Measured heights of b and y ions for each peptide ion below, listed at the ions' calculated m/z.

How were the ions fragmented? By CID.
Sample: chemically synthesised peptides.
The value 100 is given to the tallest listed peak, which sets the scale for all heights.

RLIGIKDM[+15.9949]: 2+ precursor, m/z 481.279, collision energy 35
166.053:17 "y1";
270.192:4 "b2";
281.080:46 "y2";
383.277:20 "b3";
398.756:89 "b7++";
409.175:39 "y3";
440.298:52 "b4";
522.259:4 "y4";
553.382:80 "b5";
579.281:13 "y5";
681.477:100 "b6";
692.365:7 "y6";
796.504:41 "b7";
805.449:7 "y7"

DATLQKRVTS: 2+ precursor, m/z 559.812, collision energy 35
187.071:8 "b2";
207.098:2 "y2";
288.119:13 "b3";
359.714:2 "y6++";
401.203:4 "b4";
407.233:8 "b7++";
416.256:16 "y7++";
456.767:8 "b8++";
462.267:22 "y4";
466.780:44 "y8++";
502.298:100 "y9++";
507.291:10 "b9++";
529.262:8 "b5";
590.362:33 "y5";
657.357:1 "b6";
718.421:38 "y6";
813.458:5 "b7";
831.505:16 "y7";
912.526:3 "b8";
932.552:5 "y8"

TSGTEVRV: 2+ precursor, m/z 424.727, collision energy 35
189.087:38 "b2";
274.187:8 "y2";
330.687:4 "y6++";
347.156:8 "b4";
366.188:21 "b7++";
373.256:19 "y3";
374.203:6 "y7++";
476.199:6 "b5";
502.298:21 "y4";
575.267:2 "b6";
603.346:10 "y5";
660.367:100 "y6";
731.368:4 "b7";
747.400:6 "y7"

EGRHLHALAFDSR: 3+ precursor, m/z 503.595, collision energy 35
175.119:2 "y1";
262.151:96 "y2";
343.172:8 "b3";
365.691:22 "b6++";
377.178:2 "y3";
401.209:30 "b7++";
457.751:25 "b8++";
458.735:5 "y8++";
480.231:4 "b4";
493.270:19 "b9++";
524.246:9 "y4";
566.804:3 "b10++";
583.807:3 "y10++";
593.315:6 "b5";
595.283:18 "y5";
624.318:100 "b11++";
667.834:1 "b12++";
708.367:16 "y6";
730.374:3 "b6";
779.405:15 "y7";
801.411:2 "b7"

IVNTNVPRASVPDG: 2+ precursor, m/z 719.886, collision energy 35
213.160:2 "b2";
288.119:40 "y3";
327.203:1 "b3";
387.187:4 "y4";
428.250:1 "b4";
526.796:2 "b10++";
542.293:3 "b5";
576.330:4 "b11++";
613.810:4 "y12++";
624.857:10 "b12++";
641.362:13 "b6";
663.344:2 "y13++";
682.370:2 "b13++";
701.358:11 "y7";
798.410:37 "y8";
894.516:1 "b8";
897.479:8 "y9";
965.553:3 "b9";
1011.522:5 "y10";
1052.585:6 "b10";
1112.569:2 "y11";
1151.653:100 "b11";
1226.612:3 "y12"

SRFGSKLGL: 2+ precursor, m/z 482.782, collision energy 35
189.123:12 "y2";
244.140:7 "b2";
302.207:8 "y3";
332.182:4 "b6++";
361.216:3 "y7++";
388.724:100 "b7++";
391.209:3 "b3";
417.235:44 "b8++";
430.302:6 "y4";
439.266:1 "y8++";
448.230:4 "b4";
517.334:4 "y5";
535.262:15 "b5";
574.356:4 "y6";
663.357:75 "b6";
721.424:12 "y7";
776.441:21 "b7";
833.463:3 "b8"

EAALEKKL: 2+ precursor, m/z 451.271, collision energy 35
132.102:7 "y1";
201.087:14 "b2";
259.171:1 "y4++";
260.197:33 "y2";
272.124:16 "b3";
315.713:16 "y5++";
351.231:51 "y6++";
385.724:81 "b7++";
386.750:96 "y7++";
388.292:100 "y3";
514.251:26 "b5";
517.334:52 "y4";
630.419:36 "y5";
642.346:6 "b6";
701.456:47 "y6";
770.441:45 "b7";
772.493:3 "y7"